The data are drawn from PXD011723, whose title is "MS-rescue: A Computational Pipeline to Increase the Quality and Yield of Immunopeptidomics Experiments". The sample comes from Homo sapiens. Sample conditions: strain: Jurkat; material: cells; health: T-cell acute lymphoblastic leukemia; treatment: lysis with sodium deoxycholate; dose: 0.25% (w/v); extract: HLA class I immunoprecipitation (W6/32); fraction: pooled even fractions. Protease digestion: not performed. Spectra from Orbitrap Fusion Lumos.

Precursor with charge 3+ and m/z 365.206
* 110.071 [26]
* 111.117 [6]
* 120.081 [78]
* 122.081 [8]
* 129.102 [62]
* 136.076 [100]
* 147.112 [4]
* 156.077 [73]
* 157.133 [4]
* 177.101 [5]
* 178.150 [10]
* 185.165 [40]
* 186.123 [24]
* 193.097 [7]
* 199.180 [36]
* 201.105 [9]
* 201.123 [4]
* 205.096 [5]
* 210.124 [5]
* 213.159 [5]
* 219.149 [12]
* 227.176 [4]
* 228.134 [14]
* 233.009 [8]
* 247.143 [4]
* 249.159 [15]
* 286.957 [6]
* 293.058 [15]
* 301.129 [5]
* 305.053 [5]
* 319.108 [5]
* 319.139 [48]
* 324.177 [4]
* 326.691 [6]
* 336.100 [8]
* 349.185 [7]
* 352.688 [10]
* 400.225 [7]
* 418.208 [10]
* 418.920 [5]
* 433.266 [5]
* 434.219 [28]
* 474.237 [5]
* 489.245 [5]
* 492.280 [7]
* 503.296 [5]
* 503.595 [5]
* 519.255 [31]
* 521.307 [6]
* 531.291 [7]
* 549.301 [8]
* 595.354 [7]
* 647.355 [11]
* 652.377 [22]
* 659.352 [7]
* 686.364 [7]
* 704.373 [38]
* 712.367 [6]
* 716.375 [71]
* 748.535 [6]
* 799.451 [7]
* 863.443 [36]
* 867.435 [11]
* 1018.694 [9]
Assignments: y(1) (156.077), y(2) (319.139), y(3) (418.208), y(4) (519.255), y(5) (647.355), y(5)++ (324.177), y(6) (704.373), y(6)++ (352.688), y(7) (867.435), y(7)++ (434.219), b(2) (227.176), y(2)-H2O (301.129), y(6)-H2O (686.364), a(2) (199.180), int GK (186.123), int TV (201.123), int YGK (349.185), int KTVY (492.280), imm. H (110.071), imm. Y (136.076)
What it could be:
1. LIYGKTVYH	0.99
Molecular formula: C53H80N12O13; Explained intensity: 46%; Bonds covered: 7 of 8; Source protein: Tyrosine-protein kinase ZAP-70 (ZAP70, P43403); Taxon: Homo sapiens; Observed mass: 1092.596 Da; Order not fixed by the main ion series: none